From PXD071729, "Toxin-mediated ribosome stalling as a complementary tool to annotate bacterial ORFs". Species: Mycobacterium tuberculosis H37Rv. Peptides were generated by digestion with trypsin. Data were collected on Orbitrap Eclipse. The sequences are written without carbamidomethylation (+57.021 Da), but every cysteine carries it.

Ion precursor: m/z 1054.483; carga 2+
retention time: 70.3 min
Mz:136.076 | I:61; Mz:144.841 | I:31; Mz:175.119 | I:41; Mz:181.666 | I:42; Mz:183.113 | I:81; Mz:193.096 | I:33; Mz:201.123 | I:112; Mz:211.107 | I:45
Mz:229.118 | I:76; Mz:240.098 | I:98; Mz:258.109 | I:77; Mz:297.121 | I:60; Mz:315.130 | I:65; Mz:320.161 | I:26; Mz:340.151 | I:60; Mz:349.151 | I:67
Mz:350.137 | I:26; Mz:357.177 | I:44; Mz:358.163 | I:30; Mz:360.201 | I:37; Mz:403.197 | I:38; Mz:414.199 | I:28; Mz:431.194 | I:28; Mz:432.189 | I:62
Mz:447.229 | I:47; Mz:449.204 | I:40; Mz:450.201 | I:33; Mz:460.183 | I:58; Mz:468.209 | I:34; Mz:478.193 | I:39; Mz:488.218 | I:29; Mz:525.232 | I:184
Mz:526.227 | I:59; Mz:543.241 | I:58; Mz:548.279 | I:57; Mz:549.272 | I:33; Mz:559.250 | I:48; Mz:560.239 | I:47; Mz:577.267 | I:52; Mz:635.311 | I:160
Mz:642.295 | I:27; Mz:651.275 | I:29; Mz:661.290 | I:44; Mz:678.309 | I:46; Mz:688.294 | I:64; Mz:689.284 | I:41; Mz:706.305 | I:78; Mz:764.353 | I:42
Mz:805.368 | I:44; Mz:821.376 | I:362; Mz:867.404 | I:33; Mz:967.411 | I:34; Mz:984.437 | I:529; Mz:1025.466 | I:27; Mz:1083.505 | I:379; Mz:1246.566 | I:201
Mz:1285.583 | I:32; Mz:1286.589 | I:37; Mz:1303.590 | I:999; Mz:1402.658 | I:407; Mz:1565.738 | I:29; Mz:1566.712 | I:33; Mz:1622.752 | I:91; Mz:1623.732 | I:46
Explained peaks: 175.12 -> y1 | 360.20 -> y3 | 447.23 -> y4 | 548.28 -> y5 | 635.31 -> y6 | 764.35 -> y7 | 821.38 -> y8 | 984.44 -> y9 | 1083.51 -> y10 | 1246.57 -> y11 | 1303.59 -> y12 | 1402.66 -> y13 | 1622.75 -> y15 | 229.12 -> b2 | 358.16 -> b3 | 543.24 -> b5 | 706.31 -> b6 | 805.37 -> b7 | 1025.47 -> b9 | 967.41 -> y9-NH3 | 1285.58 -> y12-H2O | 211.11 -> b2-H2O | 340.15 -> b3-H2O | 468.21 -> b4-H2O | 525.23 -> b5-H2O | 688.29 -> b6-H2O | 689.28 -> b6-NH3 | 201.12 -> a2 | 678.31 -> a6 | 240.10 -> int EQ-H2O | 258.11 -> int EQ | 297.12 -> int EQG-H2O | 315.13 -> int EQG | 320.16 -> int GYV | 349.15 -> int QGY | 350.14 -> int YGE | 357.18 -> int VEQ | 414.20 -> int VEQG | 449.20 -> int VYGE | 478.19 -> int EQGY | 136.08 -> immonium Y | 1286.59 -> y12-H2O M+1
Best match: EVEQGYVGYVYGESTSGQR 99%
Molecular formula: C91H134N24O34
Monoisotopic mass: 2106.9494 Da
Cleavages seen: 16 of 18
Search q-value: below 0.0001
Source protein: propanoyl-CoA C-acyltransferase (ltp1, O33332)
Species: Mycobacterium tuberculosis
Measured neutral mass: 2106.951 Da